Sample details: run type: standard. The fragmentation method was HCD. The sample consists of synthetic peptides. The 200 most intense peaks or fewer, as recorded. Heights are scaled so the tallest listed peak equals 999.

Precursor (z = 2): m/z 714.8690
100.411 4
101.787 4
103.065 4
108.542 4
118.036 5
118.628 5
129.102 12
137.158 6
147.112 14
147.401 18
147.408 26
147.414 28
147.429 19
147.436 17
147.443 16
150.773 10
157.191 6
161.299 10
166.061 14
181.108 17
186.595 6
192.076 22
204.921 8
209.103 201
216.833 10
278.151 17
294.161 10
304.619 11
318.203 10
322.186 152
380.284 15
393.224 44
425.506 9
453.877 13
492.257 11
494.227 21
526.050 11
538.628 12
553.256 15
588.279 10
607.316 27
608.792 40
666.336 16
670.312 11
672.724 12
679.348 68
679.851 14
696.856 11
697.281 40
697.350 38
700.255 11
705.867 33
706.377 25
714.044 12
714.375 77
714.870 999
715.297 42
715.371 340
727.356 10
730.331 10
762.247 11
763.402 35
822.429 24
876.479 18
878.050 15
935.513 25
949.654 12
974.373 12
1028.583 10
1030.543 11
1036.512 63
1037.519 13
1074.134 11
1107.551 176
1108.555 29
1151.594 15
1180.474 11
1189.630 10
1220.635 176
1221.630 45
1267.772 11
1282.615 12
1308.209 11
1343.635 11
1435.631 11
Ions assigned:
129.102: y1-H2O+
147.112: y1+
181.108: a2+
209.103: b2+
278.151: y2+
322.186: b3+
393.224: b4+
494.227: y4+
553.256: b5+
607.316: y5+
666.336: b6+
679.348: y12++
679.851: y12++ isotope
705.867: precursor-H2O++
714.870: precursor++
715.371: precursor++ isotope
763.402: y7+
822.429: b8+
876.479: y8+
935.513: b9+
1036.512: y9+
1037.519: y9+ isotope
1107.551: y10+
1108.555: y10+ isotope
1151.594: b11+
1220.635: y11+
1221.630: y11+ isotope
1282.615: b12+
Peptide: AHIAC(cam)LGVLSEMK (prob. 99%)
PTMs: carbamidomethylation on C5; Elemental formula: C61H105N17O18S2; Mass error: -2.1 ppm; Matched intensity: 76%; Backbone bonds with an ion: 10 of 12